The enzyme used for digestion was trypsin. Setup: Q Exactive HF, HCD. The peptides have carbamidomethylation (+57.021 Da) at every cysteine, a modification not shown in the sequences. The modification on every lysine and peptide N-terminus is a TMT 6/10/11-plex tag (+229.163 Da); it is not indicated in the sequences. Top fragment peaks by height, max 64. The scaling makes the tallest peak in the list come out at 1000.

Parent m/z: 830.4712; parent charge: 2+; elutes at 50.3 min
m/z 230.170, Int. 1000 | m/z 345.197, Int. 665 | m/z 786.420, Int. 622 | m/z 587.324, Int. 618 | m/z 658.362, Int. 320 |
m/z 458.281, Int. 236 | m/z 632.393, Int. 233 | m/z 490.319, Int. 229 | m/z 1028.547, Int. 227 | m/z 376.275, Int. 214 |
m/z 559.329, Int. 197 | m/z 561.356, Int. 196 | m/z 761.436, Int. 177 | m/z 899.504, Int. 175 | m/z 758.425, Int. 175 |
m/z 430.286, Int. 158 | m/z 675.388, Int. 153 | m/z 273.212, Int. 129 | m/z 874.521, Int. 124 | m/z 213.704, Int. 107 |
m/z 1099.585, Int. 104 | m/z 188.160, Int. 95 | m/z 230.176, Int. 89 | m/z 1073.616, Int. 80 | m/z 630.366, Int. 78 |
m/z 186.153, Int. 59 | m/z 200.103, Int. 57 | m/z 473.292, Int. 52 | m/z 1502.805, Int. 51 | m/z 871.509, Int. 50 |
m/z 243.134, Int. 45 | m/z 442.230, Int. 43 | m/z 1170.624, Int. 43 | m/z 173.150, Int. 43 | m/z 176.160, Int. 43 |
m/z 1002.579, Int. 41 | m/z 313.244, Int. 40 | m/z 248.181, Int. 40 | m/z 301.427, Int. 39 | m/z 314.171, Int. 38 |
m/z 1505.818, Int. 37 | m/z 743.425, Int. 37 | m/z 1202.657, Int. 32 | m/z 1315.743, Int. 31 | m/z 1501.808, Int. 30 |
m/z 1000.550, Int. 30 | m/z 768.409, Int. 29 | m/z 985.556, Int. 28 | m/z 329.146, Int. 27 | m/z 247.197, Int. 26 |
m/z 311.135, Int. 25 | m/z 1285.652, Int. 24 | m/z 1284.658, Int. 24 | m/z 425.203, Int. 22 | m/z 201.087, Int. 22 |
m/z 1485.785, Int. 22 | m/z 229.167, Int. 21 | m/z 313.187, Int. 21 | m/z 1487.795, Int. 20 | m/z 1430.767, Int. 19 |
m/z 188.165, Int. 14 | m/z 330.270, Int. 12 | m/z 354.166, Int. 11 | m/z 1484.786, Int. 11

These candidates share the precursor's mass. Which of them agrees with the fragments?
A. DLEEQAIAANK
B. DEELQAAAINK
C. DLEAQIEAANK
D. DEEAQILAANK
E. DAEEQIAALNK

C, i.e. DLEAQIEAANK. Matched b and y ion counts: 15 for A, 7 for B, 20 for C, 11 for D and 7 for E.

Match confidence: 0.99
Matched peaks: 230.170 [whole tag], 345.197 [b1], 786.420 [b5], 587.324 [b3], 658.362 [b4], 458.281 [b2], 632.393 [y4], 490.319 [y2], 1028.547 [b7], 376.275 [y1], 559.329 [a3], 561.356 [y3], 761.436 [y5], 899.504 [b6], 758.425 [a5], 430.286 [a2], 874.521 [y6], 1099.585 [b8], 1073.616 [y8], 630.366 [a4], 200.103 [internal AQ], 473.292 [y2-NH3], 871.509 [a6], 243.134 [internal LE], 442.230 [internal LEAQ], 1170.624 [b9], 1002.579 [y7], 314.171 [internal LEA], 743.425 [y5-H2O], 1202.657 [y9], 1315.743 [y10], 1000.550 [a7], 768.409 [b5-H2O], 985.556 [y7-NH3], 329.146 [internal EAQ], 311.135 [internal EAQ-H2O], 1285.652 [b10 isotope], 1284.658 [b10], 201.087 [internal EA], 313.187 [internal AQI]